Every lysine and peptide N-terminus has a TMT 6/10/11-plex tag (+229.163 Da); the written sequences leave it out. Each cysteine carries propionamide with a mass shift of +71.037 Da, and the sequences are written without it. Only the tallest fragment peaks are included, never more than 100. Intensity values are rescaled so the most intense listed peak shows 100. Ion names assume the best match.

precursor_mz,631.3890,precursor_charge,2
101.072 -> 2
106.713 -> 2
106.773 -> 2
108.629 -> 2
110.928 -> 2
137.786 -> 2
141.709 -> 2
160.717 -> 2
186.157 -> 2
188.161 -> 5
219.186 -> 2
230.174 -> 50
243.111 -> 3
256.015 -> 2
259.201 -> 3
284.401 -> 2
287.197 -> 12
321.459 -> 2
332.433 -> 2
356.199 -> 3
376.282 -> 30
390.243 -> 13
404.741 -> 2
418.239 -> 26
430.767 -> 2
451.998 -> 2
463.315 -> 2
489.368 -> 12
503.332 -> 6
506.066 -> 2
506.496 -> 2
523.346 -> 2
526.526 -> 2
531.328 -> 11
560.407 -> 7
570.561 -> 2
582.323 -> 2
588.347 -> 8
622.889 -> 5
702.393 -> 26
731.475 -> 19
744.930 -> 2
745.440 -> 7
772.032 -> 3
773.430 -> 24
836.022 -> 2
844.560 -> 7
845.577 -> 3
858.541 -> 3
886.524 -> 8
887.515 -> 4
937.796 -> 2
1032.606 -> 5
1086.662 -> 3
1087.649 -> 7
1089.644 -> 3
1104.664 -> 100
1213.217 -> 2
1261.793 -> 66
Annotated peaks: 376.282 [y1 +K]; 489.368 [y2 +I]; 560.407 [y3 +A]; 731.475 [y5 +GN]; 844.560 [y6 +L]; 287.197 [b1 +G]; 418.239 [b2 +M]; 531.328 [b3 +L]; 588.347 [b4 +G]; 702.393 [b5 +N]; 773.430 [b6 +A]; 886.524 [b7 +I]; 259.201 [a1]; 390.243 [a2]; 503.332 [a3]; 745.440 [a6]; 622.889 [precursor-NH3 2+]; 1261.793 [precursor]; 243.111 [int(GNA)]; 356.199 [int(LGNA)]; 230.174 [whole tag]
Peptide call: GMLGNAIK
Probability: 0.99
Modified residues: only the fixed ones
Mass error: +0.4 ppm
Bonds covered: 7 of 7
Observed mass: 1260.763 Da

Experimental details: Source organism: Mus musculus. Recorded for this sample: material: brain myelin; mixed conditions: wild type and FA2H knockout at 6, 13 and 17 months. The digesting enzyme was trypsin. Instrument: LTQ Orbitrap Velos. Where isotope peaks gave a fragment's charge, it was converted to its singly charged m/z.